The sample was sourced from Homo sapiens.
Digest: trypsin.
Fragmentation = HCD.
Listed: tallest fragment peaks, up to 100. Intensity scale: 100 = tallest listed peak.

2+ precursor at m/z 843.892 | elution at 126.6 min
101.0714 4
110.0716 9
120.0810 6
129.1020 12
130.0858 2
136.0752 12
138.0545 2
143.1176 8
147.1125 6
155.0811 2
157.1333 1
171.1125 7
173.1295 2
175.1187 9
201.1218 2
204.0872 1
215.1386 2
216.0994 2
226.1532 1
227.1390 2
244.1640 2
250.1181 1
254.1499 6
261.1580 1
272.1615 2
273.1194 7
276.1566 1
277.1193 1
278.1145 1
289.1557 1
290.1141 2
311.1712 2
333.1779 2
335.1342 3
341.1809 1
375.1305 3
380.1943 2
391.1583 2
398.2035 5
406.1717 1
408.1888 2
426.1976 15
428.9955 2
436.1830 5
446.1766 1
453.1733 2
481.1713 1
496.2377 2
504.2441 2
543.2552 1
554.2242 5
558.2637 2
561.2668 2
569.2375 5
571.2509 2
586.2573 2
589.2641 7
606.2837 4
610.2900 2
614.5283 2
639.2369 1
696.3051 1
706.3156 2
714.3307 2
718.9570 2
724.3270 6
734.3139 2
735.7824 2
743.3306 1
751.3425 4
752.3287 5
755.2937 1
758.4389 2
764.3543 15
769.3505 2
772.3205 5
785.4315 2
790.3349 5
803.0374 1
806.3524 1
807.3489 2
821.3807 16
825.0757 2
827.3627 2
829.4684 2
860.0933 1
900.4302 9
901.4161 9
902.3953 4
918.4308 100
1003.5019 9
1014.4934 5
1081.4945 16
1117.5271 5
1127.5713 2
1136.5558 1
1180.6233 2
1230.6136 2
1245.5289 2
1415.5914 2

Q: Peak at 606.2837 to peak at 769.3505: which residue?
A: Taking the difference yields 163.0668, in agreement with tyrosine (Y), residue mass 163.0633.

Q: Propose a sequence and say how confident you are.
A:
  GLTGNYYPGPGNYGEK - 99%

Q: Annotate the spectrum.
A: y1-H2O at 129.10, y1-NH3 at 130.09, imm. Y at 136.08, a2 at 143.12, y1 at 147.11, int PG at 155.08, b2 at 171.11, int LT at 215.14, a3 at 244.16, int NY-CO at 250.12, b3-H2O at 254.15, b3 at 272.16, int TGN at 273.12, y2 at 276.16, int NY at 278.11, b4-H2O at 311.17, y3 at 333.18, int GNY at 335.13, b5-NH3 at 426.20, int TGNY at 436.18, y4 at 496.24, int PGPGNY at 586.26, b6-NH3 at 589.26, b6 at 606.28, y5 at 610.29, b7-H2O at 751.34, b7-NH3 at 752.33, y7 at 764.35, b7 at 769.35, y8 at 821.38, y9-H2O at 900.43, y9-NH3 at 901.42, y9 at 918.43, y10 at 1081.49

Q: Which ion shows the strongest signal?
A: Assignment for m/z 918.4308: y9, i.e. the last 9 residues (PGPGNYGEK), charge 1+.

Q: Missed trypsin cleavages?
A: None present.